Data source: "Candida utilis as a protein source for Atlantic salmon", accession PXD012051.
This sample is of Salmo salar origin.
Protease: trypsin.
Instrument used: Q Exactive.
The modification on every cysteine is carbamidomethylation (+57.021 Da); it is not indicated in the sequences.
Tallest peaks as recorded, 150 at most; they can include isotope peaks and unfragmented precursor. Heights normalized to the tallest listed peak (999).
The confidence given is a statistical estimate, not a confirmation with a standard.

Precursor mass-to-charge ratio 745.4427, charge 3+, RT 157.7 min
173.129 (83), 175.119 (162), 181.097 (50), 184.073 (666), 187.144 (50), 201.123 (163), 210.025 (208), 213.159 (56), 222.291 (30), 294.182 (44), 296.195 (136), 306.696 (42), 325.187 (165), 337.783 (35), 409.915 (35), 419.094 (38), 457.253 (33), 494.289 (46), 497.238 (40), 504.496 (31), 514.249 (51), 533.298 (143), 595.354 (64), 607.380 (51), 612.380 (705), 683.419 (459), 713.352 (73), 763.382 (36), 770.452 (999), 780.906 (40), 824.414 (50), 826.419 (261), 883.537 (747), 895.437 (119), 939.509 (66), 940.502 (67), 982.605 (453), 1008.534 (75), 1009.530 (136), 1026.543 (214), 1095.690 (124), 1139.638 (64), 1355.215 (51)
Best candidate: LSLPTLSDGAALLVLSAPNLLR
Match confidence: 90%
Mods: none
Explained intensity: 67%
Bonds covered: 9 of 21
Observed mass: 2233.306 Da
Specificity: one end was not made by the enzyme
Assignments:
* 770.452 = y7
* 883.537 = y8
* 612.380 = y5
* 683.419 = y6
* 982.605 = y9
* 1026.543 = b11
* 325.187 = internal-PNL
* 201.123 = b2
* 175.119 = y1
* 296.195 = b3-H2O
* 1095.690 = y10
* 173.129 = a2
* 1008.534 = b11-H2O
* 1139.638 = b12
* 595.354 = y5-NH3
* 213.159 = internal-LV
* 607.380 = b6-H2O
* 514.249 = internal-PTLSD
* 306.696 = y5^2+